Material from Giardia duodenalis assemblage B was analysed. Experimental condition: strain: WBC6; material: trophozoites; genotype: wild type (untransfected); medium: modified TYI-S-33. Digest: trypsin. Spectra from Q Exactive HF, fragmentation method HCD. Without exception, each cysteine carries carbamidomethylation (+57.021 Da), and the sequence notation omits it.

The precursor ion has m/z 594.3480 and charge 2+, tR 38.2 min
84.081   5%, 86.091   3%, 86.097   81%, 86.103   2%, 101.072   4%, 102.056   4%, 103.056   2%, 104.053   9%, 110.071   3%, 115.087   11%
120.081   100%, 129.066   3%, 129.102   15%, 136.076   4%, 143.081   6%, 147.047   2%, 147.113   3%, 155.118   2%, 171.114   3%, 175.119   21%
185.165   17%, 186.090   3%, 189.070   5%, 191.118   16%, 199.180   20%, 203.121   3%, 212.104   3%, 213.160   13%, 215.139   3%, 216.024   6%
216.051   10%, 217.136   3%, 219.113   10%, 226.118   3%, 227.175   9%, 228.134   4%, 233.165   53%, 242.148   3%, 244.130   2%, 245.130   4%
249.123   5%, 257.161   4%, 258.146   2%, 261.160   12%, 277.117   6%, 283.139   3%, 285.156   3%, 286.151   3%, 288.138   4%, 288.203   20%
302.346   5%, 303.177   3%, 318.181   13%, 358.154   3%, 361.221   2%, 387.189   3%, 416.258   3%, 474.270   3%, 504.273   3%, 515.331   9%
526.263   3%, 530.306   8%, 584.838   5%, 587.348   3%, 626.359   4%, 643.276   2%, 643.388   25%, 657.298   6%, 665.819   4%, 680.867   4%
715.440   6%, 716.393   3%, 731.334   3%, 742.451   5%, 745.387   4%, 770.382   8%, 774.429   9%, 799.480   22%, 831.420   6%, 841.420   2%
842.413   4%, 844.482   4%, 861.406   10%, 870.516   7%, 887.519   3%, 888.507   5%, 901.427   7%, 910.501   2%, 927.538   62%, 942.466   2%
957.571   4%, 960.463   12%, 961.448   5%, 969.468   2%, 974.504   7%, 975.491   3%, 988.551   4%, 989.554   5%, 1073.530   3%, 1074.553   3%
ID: FLGAGVQQVLR 0.99
PTMs: none
Chemical formula: C54H90N16O14
Calculated monoisotopic mass: 1186.6822 Da
Precursor error: -0.7 ppm
Backbone bonds with an ion: 8 of 10
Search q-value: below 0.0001
Marked peaks: 175.119: y1 | 288.203: y2 | 515.331: y4 | 643.388: y5 | 742.451: y6 | 799.480: y7 | 870.516: y8 | 927.538: y9 | 261.160: b2 | 318.181: b3 | 626.359: y5-NH3 | 233.165: a2 | 129.066: int(GA) | 171.114: int(LG) | 185.165: int(VL-CO) | 213.160: int(VL) | 228.134: int(VQ) | 242.148: int(LGA) | 285.156: int(GVQ) | 86.097: Imm-L/I | 101.072: Imm-Q | 120.081: Imm-F
Probable co-eluting peptide: ILEDEIADLR (2+, m/z 593.82): 227.175: b2 | 474.270: y4 | 587.348: y5 | 716.393: y6 | 831.420: y7 | 960.463: y8